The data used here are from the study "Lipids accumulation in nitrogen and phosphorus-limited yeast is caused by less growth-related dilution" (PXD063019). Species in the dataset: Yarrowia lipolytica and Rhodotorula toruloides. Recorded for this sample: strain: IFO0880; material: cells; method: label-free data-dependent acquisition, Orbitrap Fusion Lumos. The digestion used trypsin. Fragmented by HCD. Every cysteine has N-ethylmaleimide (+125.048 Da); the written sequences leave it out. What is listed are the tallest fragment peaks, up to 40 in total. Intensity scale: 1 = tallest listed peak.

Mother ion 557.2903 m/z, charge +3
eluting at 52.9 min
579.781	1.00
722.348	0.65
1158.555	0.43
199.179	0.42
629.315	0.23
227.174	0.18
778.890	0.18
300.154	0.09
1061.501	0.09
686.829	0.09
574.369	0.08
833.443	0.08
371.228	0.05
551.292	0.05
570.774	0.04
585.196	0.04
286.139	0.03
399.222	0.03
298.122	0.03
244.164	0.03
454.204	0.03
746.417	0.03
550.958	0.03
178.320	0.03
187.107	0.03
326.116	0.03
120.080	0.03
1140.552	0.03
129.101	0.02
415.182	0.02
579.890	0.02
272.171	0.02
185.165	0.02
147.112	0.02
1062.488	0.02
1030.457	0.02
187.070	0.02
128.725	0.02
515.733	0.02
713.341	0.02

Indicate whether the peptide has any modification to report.
None.

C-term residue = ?
K, lysine.

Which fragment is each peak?
ion	m/z
y1	147.11
y5	574.37
y7	746.42
y8	833.44
y9	1061.50
y10	1158.56
y10++	579.78
y11++	629.32
y12++	686.83
y13++	722.35
y14++	778.89
b2	227.17
y1-H2O	129.10
y10-H2O	1140.55
y10-H2O++	570.77
y13-H2O++	713.34
a2	199.18
prec-H2O+++	551.29
AD internal	187.07
ADV internal	286.14
PC-CO internal	298.12
LAD internal	300.15
PC internal	326.12
LADV internal	399.22
PCSGD internal	585.20

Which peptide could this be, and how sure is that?
ILADVPCSGDGTLRK
Reliability: 99%

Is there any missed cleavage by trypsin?
Number missed: 1, directly after R14.